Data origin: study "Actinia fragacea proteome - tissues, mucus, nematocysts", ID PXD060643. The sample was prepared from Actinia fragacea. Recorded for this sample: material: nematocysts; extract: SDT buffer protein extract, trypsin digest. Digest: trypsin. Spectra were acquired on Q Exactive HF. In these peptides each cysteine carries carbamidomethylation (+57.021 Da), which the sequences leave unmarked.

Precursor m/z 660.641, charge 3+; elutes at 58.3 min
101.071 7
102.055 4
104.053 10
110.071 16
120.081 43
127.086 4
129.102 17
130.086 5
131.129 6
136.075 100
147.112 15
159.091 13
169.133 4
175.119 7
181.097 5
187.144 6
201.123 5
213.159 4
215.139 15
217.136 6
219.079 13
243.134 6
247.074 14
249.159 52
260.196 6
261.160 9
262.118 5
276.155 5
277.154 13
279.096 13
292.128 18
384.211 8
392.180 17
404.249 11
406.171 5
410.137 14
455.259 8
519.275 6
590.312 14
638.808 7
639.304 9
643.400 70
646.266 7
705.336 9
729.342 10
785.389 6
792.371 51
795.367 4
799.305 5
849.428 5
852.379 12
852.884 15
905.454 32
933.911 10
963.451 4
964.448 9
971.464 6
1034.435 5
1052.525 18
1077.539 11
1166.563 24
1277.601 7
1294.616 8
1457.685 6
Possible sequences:
  IYDMYQNFISDADKEK 99%
Elemental formula: C88H130N20O30S; Share of listed intensity explained: 72%; Bond coverage: 15 of 15; From protein: Heat shock 70 kDa protein 4-like isoform X1 (LOC116299018, A0A6P8I4K5); Order not fixed by the main ion series: none
Fragment ions:
101.071 7 imm(Q)
102.055 4 imm(E)
104.053 10 imm(M)
110.071 16 ?
120.081 43 imm(F)
127.086 4 ?
129.102 17 y1-18
130.086 5 y1-17
131.129 6 ?
136.075 100 imm(Y)
147.112 15 y1
159.091 13 ?
169.133 4 ?
175.119 7 ?
181.097 5 ?
187.144 6 ?
201.123 5 IS internal
213.159 4 ?
215.139 15 ?
217.136 6 ?
219.079 13 DM-28 internal
243.134 6 ?
247.074 14 DM internal
249.159 52 a2
260.196 6 ?
261.160 9 FI internal
262.118 5 NF internal
276.155 5 y2
277.154 13 b2
279.096 13 YD internal
292.128 18 YQ internal
384.211 8 ?
392.180 17 b3
404.249 11 y3
406.171 5 YQN internal
410.137 14 YDM internal
455.259 8 ?
519.275 6 y4
590.312 14 y5
638.808 7 y11-18^2+
639.304 9 y11-17^2+
643.400 70 ?
646.266 7 ?
705.336 9 y6
729.342 10 y12^2+
785.389 6 ?
792.371 51 y7
795.367 4 ?
799.305 5 ?
849.428 5 ?
852.379 12 y14^2+
852.884 15 b14^2+
905.454 32 y8
933.911 10 y15^2+
963.451 4 ?
964.448 9 ?
971.464 6 ?
1034.435 5 ?
1052.525 18 y9
1077.539 11 ?
1166.563 24 y10
1277.601 7 y11-17
1294.616 8 y11
1457.685 6 y12